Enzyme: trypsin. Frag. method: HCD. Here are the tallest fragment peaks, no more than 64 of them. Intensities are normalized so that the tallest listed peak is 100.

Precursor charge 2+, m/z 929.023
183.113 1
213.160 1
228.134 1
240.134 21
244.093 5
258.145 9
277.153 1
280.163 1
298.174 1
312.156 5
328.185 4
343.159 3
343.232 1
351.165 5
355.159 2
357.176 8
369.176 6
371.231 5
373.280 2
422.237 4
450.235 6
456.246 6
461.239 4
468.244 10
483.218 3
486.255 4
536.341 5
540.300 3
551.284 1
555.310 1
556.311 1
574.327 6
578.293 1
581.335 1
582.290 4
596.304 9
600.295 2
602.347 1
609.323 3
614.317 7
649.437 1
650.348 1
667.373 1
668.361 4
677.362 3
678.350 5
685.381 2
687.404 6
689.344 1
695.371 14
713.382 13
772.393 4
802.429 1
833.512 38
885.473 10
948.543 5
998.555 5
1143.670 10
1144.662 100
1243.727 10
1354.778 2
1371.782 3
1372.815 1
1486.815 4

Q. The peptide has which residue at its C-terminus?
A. Lysine, K.

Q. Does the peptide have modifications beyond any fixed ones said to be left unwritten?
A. Yes, the peptide is modified: deamidation on N10.

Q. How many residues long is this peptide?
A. Residue count: 17.

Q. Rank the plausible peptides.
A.
#1 GTVLDQVPVN[Deamidated]PSLYLIK: 99%

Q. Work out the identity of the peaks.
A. 213.160 is internal VL, 228.134 is internal QV, 240.134 is b3-H2O, 244.093 is internal DQ, 258.145 is b3, 277.153 is internal LY, 280.163 is internal PSL-H2O, 298.174 is internal PSL, 312.156 is internal PVN[Deamidated], 328.185 is internal VLD, 343.159 is internal DQV, 343.232 is a4, 357.176 is internal LDQ, 371.231 is b4, 373.280 is y3, 456.246 is internal VLDQ, 461.239 is internal PSLY, 468.244 is b5-H2O, 486.255 is b5, 536.341 is y4, 574.327 is internal PSLYL, 596.304 is b6-H2O, 609.323 is internal PVN[Deamidated]PSL, 614.317 is b6, 649.437 is y5, 687.404 is internal PSLYLI, 695.371 is b7-H2O, 713.382 is b7, 833.512 is y7, 948.543 is y8, 1144.662 is y10, 1243.727 is y11, 1354.778 is y12-NH3, 1371.782 is y12, 1486.815 is y13

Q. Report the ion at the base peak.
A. What appears at m/z 1144.662 is y10, namely the last 10 residues (PVNPSLYLIK), charge 1+.